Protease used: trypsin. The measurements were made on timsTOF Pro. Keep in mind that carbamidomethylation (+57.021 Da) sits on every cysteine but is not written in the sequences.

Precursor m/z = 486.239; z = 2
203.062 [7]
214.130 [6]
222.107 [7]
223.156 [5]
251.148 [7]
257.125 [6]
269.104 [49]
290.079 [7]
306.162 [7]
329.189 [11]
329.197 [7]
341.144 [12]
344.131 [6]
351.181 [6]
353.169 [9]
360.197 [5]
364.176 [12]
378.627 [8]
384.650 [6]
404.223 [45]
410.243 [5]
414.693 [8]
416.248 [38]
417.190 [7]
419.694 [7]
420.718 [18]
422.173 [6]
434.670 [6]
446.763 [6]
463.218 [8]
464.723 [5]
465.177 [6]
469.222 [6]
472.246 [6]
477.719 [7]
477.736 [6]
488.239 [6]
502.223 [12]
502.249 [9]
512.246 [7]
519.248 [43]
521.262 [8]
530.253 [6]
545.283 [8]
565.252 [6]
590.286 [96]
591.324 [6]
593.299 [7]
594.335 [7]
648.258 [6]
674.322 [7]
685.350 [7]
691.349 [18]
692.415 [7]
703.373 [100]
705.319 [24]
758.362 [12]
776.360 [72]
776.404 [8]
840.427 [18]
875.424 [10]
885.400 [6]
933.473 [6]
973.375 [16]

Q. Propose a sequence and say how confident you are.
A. MHIAN(+0.98)GTAR
Confidence: very strong, 99%
Other possibilities: none in contention

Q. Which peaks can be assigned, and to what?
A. 223.156 HI-CO internal; 251.148 HI internal; 269.104 b2; 329.189 y3-H2O; 364.176 b3-H2O; 404.223 y4; 420.718 y8^2+; 477.719 precursor-NH3^2+; 502.223 y5-NH3; 519.248 y5; 590.286 y6; 703.373 y7; 840.427 y8

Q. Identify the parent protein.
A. TspO protein (CCNA_03369, A0A0H3CEQ4), residues 1 to 9.

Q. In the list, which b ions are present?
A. b2.

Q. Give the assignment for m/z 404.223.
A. The m/z 404.223 peak is y4, meaning the last 4 residues (GTAR), charge 1+.

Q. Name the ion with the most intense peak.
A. m/z 703.373 corresponds to y7, i.e. the last 7 residues (IANGTAR), charge 1+.